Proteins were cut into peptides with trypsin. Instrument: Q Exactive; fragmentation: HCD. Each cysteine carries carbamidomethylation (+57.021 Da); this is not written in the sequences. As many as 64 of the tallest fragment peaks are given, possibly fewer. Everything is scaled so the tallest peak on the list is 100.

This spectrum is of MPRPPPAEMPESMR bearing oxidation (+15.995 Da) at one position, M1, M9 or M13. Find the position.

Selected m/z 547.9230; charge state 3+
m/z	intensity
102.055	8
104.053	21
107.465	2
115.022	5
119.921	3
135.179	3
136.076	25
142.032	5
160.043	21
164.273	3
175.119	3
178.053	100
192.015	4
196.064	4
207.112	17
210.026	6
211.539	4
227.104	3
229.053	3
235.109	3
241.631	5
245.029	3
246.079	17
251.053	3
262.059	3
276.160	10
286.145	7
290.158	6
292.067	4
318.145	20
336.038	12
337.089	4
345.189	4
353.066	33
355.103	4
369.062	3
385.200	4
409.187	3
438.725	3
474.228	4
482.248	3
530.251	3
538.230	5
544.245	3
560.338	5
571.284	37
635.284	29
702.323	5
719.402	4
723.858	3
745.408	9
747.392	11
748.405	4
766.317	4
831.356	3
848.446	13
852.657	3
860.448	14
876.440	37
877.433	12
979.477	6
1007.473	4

Placement on M13 fits y5++ at 318.145, y4 at 538.230 and y5 at 635.284; placement on M9 does not. The assignment to M13 agrees with y5++ at 318.145, y5 at 635.284 and b8 at 876.440, while the assignment to M1 does not. The answer is M13, corresponding to MPRPPPAEMPESM[Oxidation]R.

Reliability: confident
Peak identities:
102.055: Imm-E
104.053: Imm-M
175.119: y1
241.631: b4++
286.145: y5-CH4SO++
290.158: b5++
318.145: y5++
345.189: y3-CH4SO
385.200: b3
409.187: y3
438.725: b8++
474.228: y4-CH4SO
482.248: b4
538.230: y4
571.284: y5-CH4SO
635.284: y5
702.323: y6-CH4SO
719.402: a7
747.392: b7
766.317: y6
848.446: a8
876.440: b8
1007.473: b9